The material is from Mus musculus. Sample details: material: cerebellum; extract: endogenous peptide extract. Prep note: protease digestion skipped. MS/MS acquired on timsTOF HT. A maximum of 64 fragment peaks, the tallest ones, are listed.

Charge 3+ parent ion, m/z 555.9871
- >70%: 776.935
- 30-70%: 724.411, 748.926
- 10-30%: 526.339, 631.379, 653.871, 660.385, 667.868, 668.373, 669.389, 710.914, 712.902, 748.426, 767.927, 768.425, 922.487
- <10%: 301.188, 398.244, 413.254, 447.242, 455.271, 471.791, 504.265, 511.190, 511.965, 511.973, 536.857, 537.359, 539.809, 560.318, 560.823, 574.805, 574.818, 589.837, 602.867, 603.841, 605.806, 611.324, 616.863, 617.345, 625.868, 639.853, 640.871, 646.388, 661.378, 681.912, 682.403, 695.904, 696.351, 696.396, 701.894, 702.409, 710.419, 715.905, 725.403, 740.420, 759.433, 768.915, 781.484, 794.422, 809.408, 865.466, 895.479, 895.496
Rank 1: IGASGVGRSHIKNGLLS (confident, 99%)
Mods: none | Formula: C71H124N24O22 | Theoretical neutral mass: 1664.9322 Da | Cleavages seen: 9 of 16 | Protein: 55 kDa erythrocyte membrane protein (Mpp1, P70290) | Taxon: Mus musculus | Neutral mass: 1664.939 Da
Ions assigned: 631.379 [y6] | 640.871 [y12^2] | 669.389 [y13^2] | 712.902 [y14^2] | 748.426 [y15^2] | 776.935 [y16^2] | 922.487 [b10] | 667.868 [b14^2] | 724.411 [b15^2] | 660.385 [y13-H2O^2] | 767.927 [y16-H2O^2] | 768.425 [y16-NH3^2] | 715.905 [b15-NH3^2] | 413.254 [int. IKNG] | 748.926 [y15^2 isotope]